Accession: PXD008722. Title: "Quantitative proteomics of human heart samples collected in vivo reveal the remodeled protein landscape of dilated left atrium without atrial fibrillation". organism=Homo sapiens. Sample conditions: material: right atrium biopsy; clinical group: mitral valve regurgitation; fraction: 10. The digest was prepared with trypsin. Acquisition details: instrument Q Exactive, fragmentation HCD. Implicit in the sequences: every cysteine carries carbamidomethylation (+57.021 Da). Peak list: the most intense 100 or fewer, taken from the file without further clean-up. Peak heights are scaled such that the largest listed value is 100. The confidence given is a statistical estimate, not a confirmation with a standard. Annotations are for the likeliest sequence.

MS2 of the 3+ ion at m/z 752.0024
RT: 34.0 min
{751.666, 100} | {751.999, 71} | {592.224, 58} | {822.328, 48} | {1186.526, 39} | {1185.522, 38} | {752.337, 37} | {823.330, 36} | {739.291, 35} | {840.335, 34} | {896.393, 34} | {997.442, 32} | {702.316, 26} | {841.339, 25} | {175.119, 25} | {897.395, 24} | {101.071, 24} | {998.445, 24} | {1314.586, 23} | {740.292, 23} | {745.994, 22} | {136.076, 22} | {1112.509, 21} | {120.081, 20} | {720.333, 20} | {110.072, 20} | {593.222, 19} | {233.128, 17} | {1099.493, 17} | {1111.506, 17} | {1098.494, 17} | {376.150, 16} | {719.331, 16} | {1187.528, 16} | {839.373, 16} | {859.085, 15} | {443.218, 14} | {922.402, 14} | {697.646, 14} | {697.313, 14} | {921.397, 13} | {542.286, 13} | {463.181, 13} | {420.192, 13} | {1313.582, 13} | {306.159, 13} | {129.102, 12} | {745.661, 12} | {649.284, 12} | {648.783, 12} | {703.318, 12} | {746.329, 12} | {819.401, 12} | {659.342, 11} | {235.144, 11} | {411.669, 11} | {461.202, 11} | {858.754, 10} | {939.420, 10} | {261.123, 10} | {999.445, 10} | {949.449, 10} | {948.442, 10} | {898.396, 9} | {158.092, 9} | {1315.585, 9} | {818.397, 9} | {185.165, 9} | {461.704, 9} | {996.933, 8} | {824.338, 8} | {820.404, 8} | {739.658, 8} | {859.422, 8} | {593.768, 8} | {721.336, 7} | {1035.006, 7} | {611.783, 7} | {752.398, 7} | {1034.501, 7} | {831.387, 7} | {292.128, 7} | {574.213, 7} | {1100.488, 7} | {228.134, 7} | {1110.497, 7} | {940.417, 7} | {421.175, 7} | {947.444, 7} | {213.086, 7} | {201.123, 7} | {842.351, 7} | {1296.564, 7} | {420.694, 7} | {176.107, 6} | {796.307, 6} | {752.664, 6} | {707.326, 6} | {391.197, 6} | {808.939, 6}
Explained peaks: 175.119 y1 +R; 306.159 y2 +M; 443.218 y3 +H; 542.286 y4 +V; 702.316 y5 +C; 839.373 y6 +H; 420.192 y6 2+; 896.393 y7 +G; 997.442 y8 +T; 1098.494 y9 +T; 1185.522 y10 +S; 1313.582 y11 +Q; 158.092 y1-NH3; 1296.564 y11-NH3; 648.783 y11-NH3 2+; 745.994 parent-H2O 3+; 751.999 parent 3+; 101.071 immonium Q; 110.072 immonium H; 120.081 immonium F; 136.076 immonium Y; 420.694 y6 2+ M+1; 649.284 y11-NH3 2+ M+1; 703.318 y5 M+1; 746.329 parent-H2O 3+ M+1; 752.337 parent 3+ M+1; 897.395 y7 M+1; 898.396 y7 M+2; 998.445 y8 M+1; 999.445 y8 M+2; 1099.493 y9 M+1; 1100.488 y9 M+2; 1186.526 y10 M+1; 1187.528 y10 M+2
Plausible peptides: {"RYGDGGSTFQSTTGHCVHMR": "confident, 99%"}
Mods: only the fixed ones
Molecular formula: C92H140N32O31S2
Explained intensity: 42%
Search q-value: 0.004
Protein: Heterogeneous nuclear ribonucleoprotein H (HNRNPH1, P31943)
Species: Homo sapiens
Order not fixed by the main ion series: R1-F9